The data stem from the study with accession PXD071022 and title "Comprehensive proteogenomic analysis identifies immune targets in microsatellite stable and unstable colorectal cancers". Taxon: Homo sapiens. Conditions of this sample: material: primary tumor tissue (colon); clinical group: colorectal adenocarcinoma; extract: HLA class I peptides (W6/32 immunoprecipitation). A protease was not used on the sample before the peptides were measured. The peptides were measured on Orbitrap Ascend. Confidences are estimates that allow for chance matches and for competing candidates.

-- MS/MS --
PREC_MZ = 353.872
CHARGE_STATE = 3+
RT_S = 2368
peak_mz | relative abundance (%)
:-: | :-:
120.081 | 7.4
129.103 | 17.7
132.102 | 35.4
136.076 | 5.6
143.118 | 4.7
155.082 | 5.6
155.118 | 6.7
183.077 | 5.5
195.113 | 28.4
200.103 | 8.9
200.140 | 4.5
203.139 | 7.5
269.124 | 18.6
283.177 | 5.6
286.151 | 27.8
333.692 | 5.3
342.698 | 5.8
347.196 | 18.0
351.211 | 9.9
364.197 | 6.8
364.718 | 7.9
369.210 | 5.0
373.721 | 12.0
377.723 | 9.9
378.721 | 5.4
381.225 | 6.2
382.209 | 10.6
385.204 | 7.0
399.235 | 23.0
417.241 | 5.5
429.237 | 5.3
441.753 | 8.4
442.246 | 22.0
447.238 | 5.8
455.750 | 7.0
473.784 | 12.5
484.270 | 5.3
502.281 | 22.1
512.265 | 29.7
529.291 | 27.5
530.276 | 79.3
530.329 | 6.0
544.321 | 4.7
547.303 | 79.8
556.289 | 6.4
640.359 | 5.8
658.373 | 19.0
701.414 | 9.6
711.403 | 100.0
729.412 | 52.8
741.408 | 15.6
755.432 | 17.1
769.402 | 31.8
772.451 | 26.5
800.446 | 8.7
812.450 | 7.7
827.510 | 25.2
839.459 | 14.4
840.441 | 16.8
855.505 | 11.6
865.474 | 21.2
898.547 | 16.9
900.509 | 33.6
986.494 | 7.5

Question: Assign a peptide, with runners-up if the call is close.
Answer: ERIMKAQAL [firm, 99%]

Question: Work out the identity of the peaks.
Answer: 132.102 [y1], 203.139 [y2], 530.329 [y5], 286.151 [b2], 399.235 [b3], 530.276 [b4], 658.373 [b5], 729.412 [b6], 429.237 [b7^2], 385.204 [y4-17], 269.124 [b2-17], 381.225 [b3-18], 382.209 [b3-17], 512.265 [b4-18], 640.359 [b5-18], 711.403 [b6-18], 839.459 [b7-18], 840.441 [b7-17], 455.750 [b8-18^2], 502.281 [a4], 701.414 [a6], 200.103 [internal-AQ], 200.140 [internal-KA]